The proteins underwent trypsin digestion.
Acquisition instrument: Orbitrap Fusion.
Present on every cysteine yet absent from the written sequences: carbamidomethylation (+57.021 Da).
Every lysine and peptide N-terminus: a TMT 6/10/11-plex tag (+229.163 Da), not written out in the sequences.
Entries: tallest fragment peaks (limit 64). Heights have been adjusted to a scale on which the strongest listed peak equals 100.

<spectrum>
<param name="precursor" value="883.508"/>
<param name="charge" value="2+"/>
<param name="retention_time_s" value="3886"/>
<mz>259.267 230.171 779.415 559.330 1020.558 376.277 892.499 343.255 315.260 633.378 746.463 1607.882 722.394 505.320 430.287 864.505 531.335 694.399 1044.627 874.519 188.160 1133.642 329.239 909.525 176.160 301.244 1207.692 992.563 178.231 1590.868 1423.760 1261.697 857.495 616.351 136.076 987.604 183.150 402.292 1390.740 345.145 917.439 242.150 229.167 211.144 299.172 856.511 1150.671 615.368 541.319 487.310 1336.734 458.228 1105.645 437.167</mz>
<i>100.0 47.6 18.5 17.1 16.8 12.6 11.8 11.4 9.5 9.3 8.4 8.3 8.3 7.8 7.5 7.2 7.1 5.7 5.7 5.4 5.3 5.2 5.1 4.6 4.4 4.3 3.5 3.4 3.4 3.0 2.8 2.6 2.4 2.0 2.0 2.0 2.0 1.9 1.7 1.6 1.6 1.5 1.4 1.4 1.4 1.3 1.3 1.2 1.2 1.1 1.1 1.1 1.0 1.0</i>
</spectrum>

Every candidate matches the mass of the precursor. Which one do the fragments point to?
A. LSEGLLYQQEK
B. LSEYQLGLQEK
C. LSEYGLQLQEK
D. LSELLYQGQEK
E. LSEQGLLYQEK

Option C, LSEYGLQLQEK. b and y ions matched in the spectrum: 14 for A, 16 for B, 20 for C, 12 for D and 14 for E.

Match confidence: 0.99
Peak annotations: 376.277 = y1, 505.320 = y2, 633.378 = y3, 746.463 = y4, 874.519 = y5, 987.604 = y6, 1044.627 = y7, 1207.692 = y8, 1336.734 = y9, 1423.760 = y10, 343.255 = b1, 430.287 = b2, 559.330 = b3, 722.394 = b4, 779.415 = b5, 892.499 = b6, 1020.558 = b7, 1133.642 = b8, 1261.697 = b9, 1390.740 = b10, 487.310 = y2-H2O, 615.368 = y3-H2O, 616.351 = y3-NH3, 856.511 = y5-H2O, 857.495 = y5-NH3, 541.319 = b3-H2O, 315.260 = a1, 402.292 = a2, 531.335 = a3, 694.399 = a4, 864.505 = a6, 992.563 = a7, 1105.645 = a8, 242.150 = internal LQ, 299.172 = internal GLQ, 437.167 = internal SEYG, 136.076 = imm(Y), 230.171 = cleaved tag